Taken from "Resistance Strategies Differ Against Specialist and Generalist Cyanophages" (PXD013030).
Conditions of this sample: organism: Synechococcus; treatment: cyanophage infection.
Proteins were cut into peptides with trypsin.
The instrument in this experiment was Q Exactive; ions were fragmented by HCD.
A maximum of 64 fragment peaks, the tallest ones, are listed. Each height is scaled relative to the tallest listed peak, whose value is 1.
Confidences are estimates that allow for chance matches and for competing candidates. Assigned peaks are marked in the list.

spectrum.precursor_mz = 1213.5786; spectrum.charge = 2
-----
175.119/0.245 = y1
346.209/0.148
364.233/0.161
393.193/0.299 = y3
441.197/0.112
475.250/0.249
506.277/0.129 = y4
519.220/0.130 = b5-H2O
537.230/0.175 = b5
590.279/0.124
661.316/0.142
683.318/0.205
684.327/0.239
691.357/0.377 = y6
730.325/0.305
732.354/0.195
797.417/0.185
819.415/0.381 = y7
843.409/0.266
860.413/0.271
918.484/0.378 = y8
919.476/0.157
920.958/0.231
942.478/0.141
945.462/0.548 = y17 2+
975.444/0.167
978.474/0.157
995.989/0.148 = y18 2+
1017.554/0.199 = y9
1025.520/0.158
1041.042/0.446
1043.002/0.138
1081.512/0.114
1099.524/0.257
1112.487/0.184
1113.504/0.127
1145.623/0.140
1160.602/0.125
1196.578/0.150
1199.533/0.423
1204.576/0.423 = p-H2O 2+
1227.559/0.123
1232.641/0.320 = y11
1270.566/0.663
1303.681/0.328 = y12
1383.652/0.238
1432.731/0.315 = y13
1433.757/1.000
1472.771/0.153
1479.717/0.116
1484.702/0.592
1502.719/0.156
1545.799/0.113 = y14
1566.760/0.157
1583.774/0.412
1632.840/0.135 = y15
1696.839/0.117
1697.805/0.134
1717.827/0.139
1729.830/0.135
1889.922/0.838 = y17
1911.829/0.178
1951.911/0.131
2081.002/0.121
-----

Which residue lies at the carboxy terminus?
R, arginine.

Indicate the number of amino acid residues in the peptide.
22 residues in total.

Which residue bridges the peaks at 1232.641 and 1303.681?
A gap of 71.040 fits alanine (A), residue mass 71.037.

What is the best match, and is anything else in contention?
GYSQTPC(+57.02)SLEASQVVQGQISMR
Posterior probability: 0.99

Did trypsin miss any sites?
None were missed.

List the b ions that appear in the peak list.
b5.

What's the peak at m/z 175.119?
For m/z 175.119, the assignment is y1: the last residue (R), charge 1+.